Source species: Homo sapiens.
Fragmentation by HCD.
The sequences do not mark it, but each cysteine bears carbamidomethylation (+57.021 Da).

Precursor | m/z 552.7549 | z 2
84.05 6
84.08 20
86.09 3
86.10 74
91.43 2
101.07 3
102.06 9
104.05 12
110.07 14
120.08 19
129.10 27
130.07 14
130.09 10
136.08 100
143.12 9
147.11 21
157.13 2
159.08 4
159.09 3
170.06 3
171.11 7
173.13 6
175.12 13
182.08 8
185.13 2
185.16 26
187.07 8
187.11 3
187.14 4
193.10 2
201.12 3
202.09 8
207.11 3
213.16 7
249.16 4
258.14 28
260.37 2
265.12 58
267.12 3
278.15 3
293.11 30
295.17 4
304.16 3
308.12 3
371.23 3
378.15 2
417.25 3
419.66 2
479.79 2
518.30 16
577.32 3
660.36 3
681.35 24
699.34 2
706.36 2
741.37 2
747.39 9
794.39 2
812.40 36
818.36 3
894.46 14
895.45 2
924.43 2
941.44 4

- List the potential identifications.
  YEMYTIER, 99%

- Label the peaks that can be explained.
  84.05 E-18 immonium
86.10 L/I immonium
102.06 E immonium
104.05 M immonium
136.08 Y immonium
175.12 y1
265.12 a2
293.11 b2
304.16 y2
417.25 y3
518.30 y4
681.35 y5
794.39 y6-18
812.40 y6
941.44 y7

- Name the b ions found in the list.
  b2.

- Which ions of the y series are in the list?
  y1, y2, y3, y4, y5, y6 and y7.

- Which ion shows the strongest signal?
  At m/z 136.08 the ion is Y immonium, which denotes the immonium ion of tyrosine.

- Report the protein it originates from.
  Integrator complex subunit 10 (INTS10, Q9NVR2), residues 44 to 51.